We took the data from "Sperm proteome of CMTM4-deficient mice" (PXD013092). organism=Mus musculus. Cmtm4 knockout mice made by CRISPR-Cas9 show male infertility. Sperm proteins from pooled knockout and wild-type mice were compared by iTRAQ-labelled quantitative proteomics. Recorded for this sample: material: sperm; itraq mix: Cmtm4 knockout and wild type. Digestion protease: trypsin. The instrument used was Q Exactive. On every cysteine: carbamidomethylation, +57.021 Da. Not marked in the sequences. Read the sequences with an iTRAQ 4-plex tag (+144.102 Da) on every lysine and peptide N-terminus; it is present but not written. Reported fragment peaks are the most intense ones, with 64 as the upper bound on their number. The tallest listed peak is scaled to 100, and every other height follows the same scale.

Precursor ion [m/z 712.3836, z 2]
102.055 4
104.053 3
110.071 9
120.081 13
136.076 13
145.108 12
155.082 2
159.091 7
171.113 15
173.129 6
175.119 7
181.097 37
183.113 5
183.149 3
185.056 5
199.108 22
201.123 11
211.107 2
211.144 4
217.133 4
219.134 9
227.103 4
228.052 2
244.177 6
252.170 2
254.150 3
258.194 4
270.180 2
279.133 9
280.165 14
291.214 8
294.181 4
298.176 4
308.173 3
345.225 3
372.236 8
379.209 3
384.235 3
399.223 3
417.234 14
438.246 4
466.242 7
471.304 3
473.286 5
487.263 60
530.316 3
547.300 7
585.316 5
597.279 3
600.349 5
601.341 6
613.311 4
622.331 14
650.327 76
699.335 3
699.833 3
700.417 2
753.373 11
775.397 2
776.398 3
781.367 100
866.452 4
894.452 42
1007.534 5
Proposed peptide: VQDYMILPTVT [0.99]
Calculated mass: 1422.7550 Da
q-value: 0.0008
Protein match: Beta-defensin 20 (Defb20, Q30KP3)
Observed mass: 1422.753 Da
Interpreted peaks:
102.055 4 y1-H2O
104.053 3 imm M
110.071 9 unassigned
120.081 13 unassigned
136.076 13 imm Y
145.108 12 tag ion
155.082 2 unassigned
159.091 7 unassigned
171.113 15 int PT-CO
173.129 6 unassigned
175.119 7 unassigned
181.097 37 int PT-H2O
183.113 5 unassigned
183.149 3 int LP-CO
185.056 5 unassigned
199.108 22 int PT
201.123 11 y2-H2O
211.107 2 unassigned
211.144 4 int LP
217.133 4 unassigned
219.134 9 y2
227.103 4 unassigned
228.052 2 unassigned
244.177 6 b1
252.170 2 unassigned
254.150 3 unassigned
258.194 4 unassigned
270.180 2 unassigned
279.133 9 unassigned
280.165 14 int PTV-H2O
291.214 8 unassigned
294.181 4 unassigned
298.176 4 int PTV
308.173 3 unassigned
345.225 3 unassigned
372.236 8 b2
379.209 3 unassigned
384.235 3 unassigned
399.223 3 y4-H2O
417.234 14 y4
438.246 4 unassigned
466.242 7 unassigned
471.304 3 unassigned
473.286 5 unassigned
487.263 60 b3
530.316 3 y5
547.300 7 unassigned
585.316 5 unassigned
597.279 3 unassigned
600.349 5 unassigned
601.341 6 unassigned
613.311 4 unassigned
622.331 14 a4
650.327 76 b4
699.335 3 unassigned
699.833 3 unassigned
700.417 2 unassigned
753.373 11 a5
775.397 2 unassigned
776.398 3 unassigned
781.367 100 b5
866.452 4 a6
894.452 42 b6
1007.534 5 b7